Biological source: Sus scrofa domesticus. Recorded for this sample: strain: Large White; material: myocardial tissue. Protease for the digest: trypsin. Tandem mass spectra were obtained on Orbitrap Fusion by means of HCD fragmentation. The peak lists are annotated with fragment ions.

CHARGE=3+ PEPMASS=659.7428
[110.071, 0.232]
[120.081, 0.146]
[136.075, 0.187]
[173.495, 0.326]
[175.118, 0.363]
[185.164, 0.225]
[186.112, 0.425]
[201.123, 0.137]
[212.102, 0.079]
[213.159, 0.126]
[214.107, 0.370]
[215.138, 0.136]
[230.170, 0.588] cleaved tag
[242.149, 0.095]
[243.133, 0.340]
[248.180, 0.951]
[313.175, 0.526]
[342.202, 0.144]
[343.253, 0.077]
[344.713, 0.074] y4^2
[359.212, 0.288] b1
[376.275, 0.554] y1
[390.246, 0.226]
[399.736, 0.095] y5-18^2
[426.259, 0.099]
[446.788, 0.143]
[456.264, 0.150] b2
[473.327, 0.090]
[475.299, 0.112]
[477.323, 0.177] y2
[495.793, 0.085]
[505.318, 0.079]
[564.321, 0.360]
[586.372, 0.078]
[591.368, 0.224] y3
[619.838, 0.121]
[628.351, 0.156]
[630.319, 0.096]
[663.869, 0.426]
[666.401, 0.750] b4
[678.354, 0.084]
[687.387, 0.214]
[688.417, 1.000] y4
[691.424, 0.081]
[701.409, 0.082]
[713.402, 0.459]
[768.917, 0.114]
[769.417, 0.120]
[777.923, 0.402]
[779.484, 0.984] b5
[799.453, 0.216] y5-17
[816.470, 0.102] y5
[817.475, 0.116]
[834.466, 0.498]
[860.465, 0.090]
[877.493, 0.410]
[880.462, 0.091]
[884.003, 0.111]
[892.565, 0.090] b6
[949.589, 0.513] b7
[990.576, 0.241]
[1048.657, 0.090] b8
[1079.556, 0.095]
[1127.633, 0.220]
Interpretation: (+229.16)-EPPLLLGVLQPNTK(+229.16) - 99%
PTMs: a TMT 6/10/11-plex tag on the N-terminus and a TMT 6/10/11-plex tag on K14
Molecular formula: C86[13C]8H159N19[15N]2O24
Monoisotopic mass: 1976.2076 Da
Mass error: -0.5 ppm
Explained intensity: 36%
Bond coverage: 12 of 13
Observed mass: 1976.207 Da
Order taken from the database: P3-L4